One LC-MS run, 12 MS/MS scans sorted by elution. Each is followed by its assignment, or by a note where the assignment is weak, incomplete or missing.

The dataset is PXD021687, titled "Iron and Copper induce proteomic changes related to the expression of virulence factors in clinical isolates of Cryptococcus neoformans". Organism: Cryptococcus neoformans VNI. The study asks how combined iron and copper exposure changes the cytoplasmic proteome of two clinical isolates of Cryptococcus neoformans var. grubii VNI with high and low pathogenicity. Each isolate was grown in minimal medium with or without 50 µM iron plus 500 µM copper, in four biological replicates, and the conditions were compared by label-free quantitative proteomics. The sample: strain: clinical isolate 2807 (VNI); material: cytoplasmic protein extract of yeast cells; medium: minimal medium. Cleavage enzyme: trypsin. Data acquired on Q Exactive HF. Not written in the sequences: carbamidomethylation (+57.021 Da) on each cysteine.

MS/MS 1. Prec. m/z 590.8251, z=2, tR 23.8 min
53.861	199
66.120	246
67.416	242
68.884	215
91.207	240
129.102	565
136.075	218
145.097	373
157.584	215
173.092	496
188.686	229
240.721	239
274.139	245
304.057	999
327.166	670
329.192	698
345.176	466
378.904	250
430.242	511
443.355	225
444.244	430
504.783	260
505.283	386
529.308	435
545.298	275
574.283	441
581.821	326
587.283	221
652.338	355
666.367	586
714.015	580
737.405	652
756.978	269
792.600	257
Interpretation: TATAVAHVTPGR
Confidence in the match: 99%
Peak assignments: 329.192 is y_3 +PGR; 430.242 is y_4 +T; 529.308 is y_5 +V; 666.367 is y_6 +H; 737.405 is y_7 +A; 504.783 is y_10^2 +TAV; 173.092 is b_2 +TA; 274.139 is b_3 +T; 345.176 is b_4 +A; 444.244 is b_5 +V; 652.338 is b_7 +AH; 327.166 is b_4-H2O; 145.097 is a_2; 581.821 is parent-H2O^2

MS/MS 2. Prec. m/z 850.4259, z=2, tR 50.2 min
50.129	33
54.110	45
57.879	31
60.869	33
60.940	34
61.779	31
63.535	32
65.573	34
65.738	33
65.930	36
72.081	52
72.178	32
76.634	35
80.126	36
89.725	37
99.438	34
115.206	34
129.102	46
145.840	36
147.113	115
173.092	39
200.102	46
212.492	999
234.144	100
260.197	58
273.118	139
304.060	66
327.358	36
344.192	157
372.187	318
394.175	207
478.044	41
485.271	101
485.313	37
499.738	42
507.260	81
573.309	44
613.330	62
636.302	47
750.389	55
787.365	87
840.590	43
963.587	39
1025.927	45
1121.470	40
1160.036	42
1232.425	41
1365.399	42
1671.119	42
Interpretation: GTNVIGAHSVQELCSK
Confidence in the match: 99%
Peak assignments: 147.113 is y_1 +K; 234.144 is y_2 +S; 394.175 is y_3 +C; 507.260 is y_4 +L; 636.302 is y_5 +E; 273.118 is b_3 +GTN; 372.187 is b_4 +V; 485.271 is b_5 +I; 613.330 is b_7 +GA; 750.389 is b_8 +H; 129.102 is y_1-H2O; 344.192 is a_4; 72.081 is immonium V

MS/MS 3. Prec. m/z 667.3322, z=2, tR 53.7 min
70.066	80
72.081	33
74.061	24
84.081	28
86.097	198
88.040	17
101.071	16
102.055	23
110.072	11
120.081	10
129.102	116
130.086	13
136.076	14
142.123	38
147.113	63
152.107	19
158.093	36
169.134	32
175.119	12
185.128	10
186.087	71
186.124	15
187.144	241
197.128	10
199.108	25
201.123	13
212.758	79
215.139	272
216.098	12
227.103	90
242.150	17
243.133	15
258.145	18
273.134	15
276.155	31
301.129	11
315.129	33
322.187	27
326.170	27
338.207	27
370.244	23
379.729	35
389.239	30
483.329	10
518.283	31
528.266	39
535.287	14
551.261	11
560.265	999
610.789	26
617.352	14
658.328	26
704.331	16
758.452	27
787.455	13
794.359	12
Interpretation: LTPEVM(ox)EEIEK
Confidence in the match: 99%
Peak assignments: 147.113 is y_1 +K; 276.155 is y_2 +E; 389.239 is y_3 +I; 518.283 is y_4 +E; 794.359 is y_6 +M(ox)E; 560.265 is y_9^2 +PEV; 610.789 is y_10^2 +T; 215.139 is b_2 +LT; 129.102 is y_1-H2O; 130.086 is y_1-NH3; 258.145 is y_2-H2O; 528.266 is y_9-CH4SO^2; 551.261 is y_9-H2O^2; 197.128 is b_2-H2O; 187.144 is a_2; 658.328 is parent-H2O^2; 199.108 is internal TP; 227.103 is internal PE; 243.133 is internal EI; 326.170 is internal PEV; 70.066 is immonium P; 72.081 is immonium V; 74.061 is immonium T; 84.081 is immonium K-NH3; 86.097 is immonium L/I; 102.055 is immonium E

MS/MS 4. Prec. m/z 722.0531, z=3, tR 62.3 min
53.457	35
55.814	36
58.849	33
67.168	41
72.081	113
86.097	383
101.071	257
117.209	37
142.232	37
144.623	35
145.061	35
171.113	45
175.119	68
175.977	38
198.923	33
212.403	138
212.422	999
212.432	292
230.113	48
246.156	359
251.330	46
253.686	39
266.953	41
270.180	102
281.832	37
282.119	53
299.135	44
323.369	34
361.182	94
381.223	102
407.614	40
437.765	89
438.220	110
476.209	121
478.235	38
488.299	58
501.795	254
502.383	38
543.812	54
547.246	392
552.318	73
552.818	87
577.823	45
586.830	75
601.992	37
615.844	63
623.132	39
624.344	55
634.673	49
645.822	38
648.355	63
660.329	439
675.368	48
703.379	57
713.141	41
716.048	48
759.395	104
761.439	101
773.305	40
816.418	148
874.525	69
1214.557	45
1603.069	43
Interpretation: SGHRPLLIQTSGTGVLADDAR
Confidence in the match: 99%
Peak assignments: 175.119 is y_1 +R; 246.156 is y_2 +A; 361.182 is y_3 +D; 476.209 is y_4 +D; 547.246 is y_5 +A; 660.329 is y_6 +L; 759.395 is y_7 +V; 816.418 is y_8 +G; 645.822 is y_13^2; 145.061 is b_2 +SG; 282.119 is b_3 +H; 438.220 is b_4 +R; 648.355 is b_6 +PL; 761.439 is b_7 +L; 381.223 is b_7^2; 874.525 is b_8 +I; 437.765 is b_8^2; 501.795 is b_9^2 +Q; 552.318 is b_10^2 +T; 624.344 is b_12^2 +SG; 703.379 is b_14^2 +TG; 586.830 is b_11-H2O^2; 716.048 is parent-H2O^3; 230.113 is internal QT; 270.180 is internal GVL; 72.081 is immonium V; 86.097 is immonium L/I; 101.071 is immonium Q; 552.818 is b_10^2 iso1

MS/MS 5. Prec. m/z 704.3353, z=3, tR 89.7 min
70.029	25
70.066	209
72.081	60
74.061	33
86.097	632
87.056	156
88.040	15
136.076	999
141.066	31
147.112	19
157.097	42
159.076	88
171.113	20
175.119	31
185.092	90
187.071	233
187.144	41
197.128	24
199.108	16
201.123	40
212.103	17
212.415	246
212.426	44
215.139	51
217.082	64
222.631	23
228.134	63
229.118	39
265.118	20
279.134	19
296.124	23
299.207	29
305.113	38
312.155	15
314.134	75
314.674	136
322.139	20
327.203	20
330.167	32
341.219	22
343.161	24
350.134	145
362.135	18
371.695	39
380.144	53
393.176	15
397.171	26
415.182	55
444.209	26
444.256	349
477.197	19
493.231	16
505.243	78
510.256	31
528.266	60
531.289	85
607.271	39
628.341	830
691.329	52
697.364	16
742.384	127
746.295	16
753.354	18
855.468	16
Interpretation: GEYPTDTIYTDLNPSPATR
Confidence in the match: 90%
Peak assignments: 175.119 is y_1 +R; 444.256 is y_4 +PAT; 222.631 is y_4^2; 531.289 is y_5 +S; 628.341 is y_6 +P; 314.674 is y_6^2; 742.384 is y_7 +N; 371.695 is y_7^2; 855.468 is y_8 +L; 187.071 is b_2 +GE; 350.134 is b_3 +Y; 746.295 is b_7-H2O; 159.076 is a_2; 322.139 is a_3; 157.097 is internal PS-CO; 171.113 is internal PT-CO; 185.092 is internal PS; 187.144 is internal TI-CO; 197.128 is internal TI-H2O; 199.108 is internal PT; 201.123 is internal DL-CO; 212.103 is internal NP; 215.139 is internal TI; 217.082 is internal TD; 228.134 is internal LN; 229.118 is internal DL; 265.118 is internal YT; 296.124 is internal PTD-H2O; 312.155 is internal DTI-H2O; 314.134 is internal PTD; 330.167 is internal DTI; 343.161 is internal DLN; 362.135 is internal YTD-H2O; 380.144 is internal YTD; 415.182 is internal PTDT; 444.209 is internal TDLN; 477.197 is internal YPTD; 493.231 is internal DTIY; 528.266 is internal PTDTI; 691.329 is internal PTDTIY; 70.066 is immonium P; 74.061 is immonium T; 86.097 is immonium L/I; 87.056 is immonium N; 88.040 is immonium D; 136.076 is immonium Y

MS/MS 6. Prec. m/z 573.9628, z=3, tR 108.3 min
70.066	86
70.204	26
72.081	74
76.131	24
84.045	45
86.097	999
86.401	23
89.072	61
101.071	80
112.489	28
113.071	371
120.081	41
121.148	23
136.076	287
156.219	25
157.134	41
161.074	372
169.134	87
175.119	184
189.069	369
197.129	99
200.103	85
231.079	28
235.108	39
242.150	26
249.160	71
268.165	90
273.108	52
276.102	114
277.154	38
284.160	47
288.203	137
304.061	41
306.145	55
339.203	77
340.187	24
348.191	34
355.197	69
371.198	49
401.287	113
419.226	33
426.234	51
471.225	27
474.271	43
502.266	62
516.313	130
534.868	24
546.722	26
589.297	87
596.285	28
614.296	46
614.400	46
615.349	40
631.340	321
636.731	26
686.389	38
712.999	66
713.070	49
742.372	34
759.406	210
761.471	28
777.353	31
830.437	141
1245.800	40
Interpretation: GMSPVAAYLAQDDIIR
Confidence in the match: 99%
Peak assignments: 175.119 is y_1 +R; 288.203 is y_2 +I; 401.287 is y_3 +I; 516.313 is y_4 +D; 631.340 is y_5 +D; 759.406 is y_6 +Q; 830.437 is y_7 +A; 189.069 is b_2 +GM; 276.102 is b_3 +S; 614.296 is b_7; 777.353 is b_8 +Y; 742.372 is y_6-NH3; 371.198 is y_6-H2O^2; 596.285 is b_7-H2O; 161.074 is a_2; 169.134 is internal PV-CO; 197.129 is internal PV; 200.103 is internal AQ; 235.108 is internal AY; 242.150 is internal VAA; 249.160 is internal YL-CO; 268.165 is internal PVA; 277.154 is internal YL; 284.160 is internal SPV; 306.145 is internal AAY; 339.203 is internal PVAA; 348.191 is internal AYL; 355.197 is internal SPVA; 419.226 is internal AAYL; 502.266 is internal PVAAY; 615.349 is internal PVAAYL; 70.066 is immonium P; 72.081 is immonium V; 84.045 is immonium Q-NH3; 86.097 is immonium L/I; 101.071 is immonium Q; 136.076 is immonium Y

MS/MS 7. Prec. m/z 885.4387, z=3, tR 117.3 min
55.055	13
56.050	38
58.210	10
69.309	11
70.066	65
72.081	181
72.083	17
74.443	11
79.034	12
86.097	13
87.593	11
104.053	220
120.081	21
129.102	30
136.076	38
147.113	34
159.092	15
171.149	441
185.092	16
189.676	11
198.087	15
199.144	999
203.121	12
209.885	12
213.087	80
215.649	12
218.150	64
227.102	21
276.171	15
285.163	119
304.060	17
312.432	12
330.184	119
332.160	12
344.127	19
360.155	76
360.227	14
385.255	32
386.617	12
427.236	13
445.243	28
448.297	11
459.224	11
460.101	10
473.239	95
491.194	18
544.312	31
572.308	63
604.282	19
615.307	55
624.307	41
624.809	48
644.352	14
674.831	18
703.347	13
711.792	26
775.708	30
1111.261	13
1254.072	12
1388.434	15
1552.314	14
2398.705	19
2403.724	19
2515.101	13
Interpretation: VVMPDFLVGNYATPEMFKPGNEAK
Confidence in the match: 90%
Peak assignments: 147.113 is y_1 +K; 218.150 is y_2 +A; 615.307 is y_6; 624.307 is y_11^2; 674.831 is y_12^2 +T; 775.708 is y_21^3; 199.144 is b_2 +VV; 330.184 is b_3 +M; 427.236 is b_4 +P; 129.102 is y_1-H2O; 171.149 is a_2; 185.092 is internal PD-CO; 213.087 is internal PD; 227.102 is internal PE; 276.171 is internal FK; 344.127 is internal MPD; 360.155 is internal PDF; 360.227 is internal FLV; 473.239 is internal PDFL; 491.194 is internal MPDF; 572.308 is internal PDFLV; 70.066 is immonium P; 72.081 is immonium V; 86.097 is immonium L/I; 104.053 is immonium M; 120.081 is immonium F; 136.076 is immonium Y; 624.809 is y_11^2 iso1

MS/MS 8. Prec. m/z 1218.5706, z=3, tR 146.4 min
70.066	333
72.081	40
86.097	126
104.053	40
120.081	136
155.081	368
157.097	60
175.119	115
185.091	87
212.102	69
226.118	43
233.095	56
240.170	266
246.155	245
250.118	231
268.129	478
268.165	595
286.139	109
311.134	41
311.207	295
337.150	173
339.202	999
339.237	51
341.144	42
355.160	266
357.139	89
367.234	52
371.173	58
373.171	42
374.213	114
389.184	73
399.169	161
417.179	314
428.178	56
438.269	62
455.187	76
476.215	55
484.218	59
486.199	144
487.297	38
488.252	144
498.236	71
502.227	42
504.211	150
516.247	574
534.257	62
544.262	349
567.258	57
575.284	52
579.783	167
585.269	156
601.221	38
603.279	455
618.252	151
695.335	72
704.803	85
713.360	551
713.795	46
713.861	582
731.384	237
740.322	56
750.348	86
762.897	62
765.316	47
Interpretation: NPENYFSDIEQAAFSPSTMVPGIAPSGDPM(ox)LQAR
Confidence in the match: 90%
Peak assignments: 175.119 is y_1 +R; 246.155 is y_2 +A; 374.213 is y_3 +Q; 487.297 is y_4 +L; 731.384 is y_6 +PM(ox); 544.262 is y_10^2; 579.783 is y_11^2 +A; 713.360 is y_14^2 +PGI; 762.897 is y_15^2 +V; 212.102 is b_2 +NP; 341.144 is b_3 +E; 455.187 is b_4 +N; 618.252 is b_5 +Y; 765.316 is b_6 +F; 601.221 is b_5-NH3; 268.129 is internal PST-H2O; 268.165 is internal PGI; 286.139 is internal PST; 339.202 is internal PGIA; 357.139 is internal PSGD; 367.234 is internal VPGI; 373.171 is internal SPST; 389.184 is internal M(ox)LQ; 417.179 is internal PSTM; 504.211 is internal PENY; 516.247 is internal PSTMV; 70.066 is immonium P; 72.081 is immonium V; 86.097 is immonium L/I; 104.053 is immonium M; 120.081 is immonium F; 713.861 is y_14^2 iso1

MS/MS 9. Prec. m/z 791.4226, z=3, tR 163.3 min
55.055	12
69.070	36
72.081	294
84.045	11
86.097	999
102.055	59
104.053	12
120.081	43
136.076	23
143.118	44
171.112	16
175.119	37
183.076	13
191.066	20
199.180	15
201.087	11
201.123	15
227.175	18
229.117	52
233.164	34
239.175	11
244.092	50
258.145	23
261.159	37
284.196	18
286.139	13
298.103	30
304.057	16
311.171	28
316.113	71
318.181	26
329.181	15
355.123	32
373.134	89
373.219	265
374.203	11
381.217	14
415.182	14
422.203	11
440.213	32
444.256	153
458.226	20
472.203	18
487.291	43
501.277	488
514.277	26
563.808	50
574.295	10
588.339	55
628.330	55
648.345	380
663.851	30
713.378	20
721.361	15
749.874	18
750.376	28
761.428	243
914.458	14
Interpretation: YPIITPNDLVEADGIIFGAPTR
Confidence in the match: 90%
Peak assignments: 175.119 is y_1 +R; 373.219 is y_3 +PT; 444.256 is y_4 +A; 501.277 is y_5 +G; 648.345 is y_6 +F; 761.428 is y_7 +I; 381.217 is y_7^2; 374.203 is b_3 +YPI; 487.291 is b_4 +I; 588.339 is b_5 +T; 914.458 is b_8 +PND; 143.118 is internal GI-CO; 171.112 is internal GI; 183.076 is internal EA-H2O; 199.180 is internal II-CO; 201.087 is internal EA; 201.123 is internal DL-CO; 227.175 is internal II; 229.117 is internal DL; 233.164 is internal IF-CO; 244.092 is internal ADG; 261.159 is internal IF; 284.196 is internal GII; 286.139 is internal DGI; 298.103 is internal EAD-H2O; 316.113 is internal EAD; 318.181 is internal IFG; 373.134 is internal EADG; 415.182 is internal VEAD; 440.213 is internal PNDL; 72.081 is immonium V; 84.045 is immonium E-H2O; 86.097 is immonium L/I; 102.055 is immonium E; 120.081 is immonium F; 136.076 is immonium Y

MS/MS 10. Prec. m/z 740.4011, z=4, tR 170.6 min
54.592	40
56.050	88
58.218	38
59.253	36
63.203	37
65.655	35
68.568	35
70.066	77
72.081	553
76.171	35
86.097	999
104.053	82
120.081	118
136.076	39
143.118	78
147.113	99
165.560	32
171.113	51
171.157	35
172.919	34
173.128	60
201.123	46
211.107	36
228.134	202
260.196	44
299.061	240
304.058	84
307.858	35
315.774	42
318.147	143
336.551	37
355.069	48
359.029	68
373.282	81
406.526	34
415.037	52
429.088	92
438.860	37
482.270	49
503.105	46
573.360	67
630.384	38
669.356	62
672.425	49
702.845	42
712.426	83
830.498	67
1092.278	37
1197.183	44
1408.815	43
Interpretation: INPSGTVPTLVVGNDTFTDSISAVAEIIK
Confidence in the match: 90%
Peak assignments: 147.113 is y_1 +K; 260.196 is y_2 +I; 373.282 is y_3 +I; 573.360 is y_5 +AE; 672.425 is y_6 +V; 830.498 is y_8 +SA; 228.134 is b_2 +IN; 669.356 is b_7; 211.107 is b_2-NH3; 143.118 is internal AV-CO; 171.113 is internal AV; 173.128 is internal TV-CO; 201.123 is internal TV; 70.066 is immonium P; 72.081 is immonium V; 86.097 is immonium L/I; 120.081 is immonium F

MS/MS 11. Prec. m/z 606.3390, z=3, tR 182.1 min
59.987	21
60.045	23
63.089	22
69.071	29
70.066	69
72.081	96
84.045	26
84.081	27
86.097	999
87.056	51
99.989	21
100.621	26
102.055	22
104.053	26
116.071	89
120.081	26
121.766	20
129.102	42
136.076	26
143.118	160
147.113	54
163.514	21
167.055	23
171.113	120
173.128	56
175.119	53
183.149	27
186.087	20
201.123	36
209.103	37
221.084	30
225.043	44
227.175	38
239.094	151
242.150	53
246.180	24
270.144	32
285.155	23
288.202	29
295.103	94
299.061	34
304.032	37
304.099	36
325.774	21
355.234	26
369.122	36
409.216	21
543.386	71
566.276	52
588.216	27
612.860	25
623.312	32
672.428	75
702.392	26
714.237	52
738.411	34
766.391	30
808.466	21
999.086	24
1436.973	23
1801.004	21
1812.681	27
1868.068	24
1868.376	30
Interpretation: GLANPTALLLSSLMM(ox)LR
Confidence in the match: 45%
Next best: GLANPTALLLSSLM(ox)MLR, 45%
The fragments leave the site open.
Peak assignments for the first candidate: 175.119 is y_1 +R; 288.202 is y_2 +L; 566.276 is y_4 +MM(ox); 766.391 is y_6 +SL; 171.113 is b_2 +GL; 242.150 is b_3 +A; 738.411 is b_8; 702.392 is y_6-CH4SO; 143.118 is a_2; 173.128 is internal LS-CO; 186.087 is internal AN; 201.123 is internal LS; 227.175 is internal LL; 270.144 is internal PTA; 60.045 is immonium S; 70.066 is immonium P; 86.097 is immonium L/I; 87.056 is immonium N; 104.053 is immonium M

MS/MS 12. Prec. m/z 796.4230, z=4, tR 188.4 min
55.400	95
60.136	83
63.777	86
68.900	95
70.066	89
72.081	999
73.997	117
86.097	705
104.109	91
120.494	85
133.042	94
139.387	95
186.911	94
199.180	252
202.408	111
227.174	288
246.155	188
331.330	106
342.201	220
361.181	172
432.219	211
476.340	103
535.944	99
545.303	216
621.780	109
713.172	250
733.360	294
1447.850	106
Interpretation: LLDPETITHLFQITPTIGCVVTGMIADAR
Confidence in the match: 90%
Peak assignments: 246.155 is y_2 +AR; 361.181 is y_3 +D; 432.219 is y_4 +A; 545.303 is y_5 +I; 733.360 is y_7 +GM; 227.174 is b_2 +LL; 342.201 is b_3 +D; 199.180 is a_2; 70.066 is immonium P; 72.081 is immonium V; 86.097 is immonium L/I; 133.042 is immonium C(cam)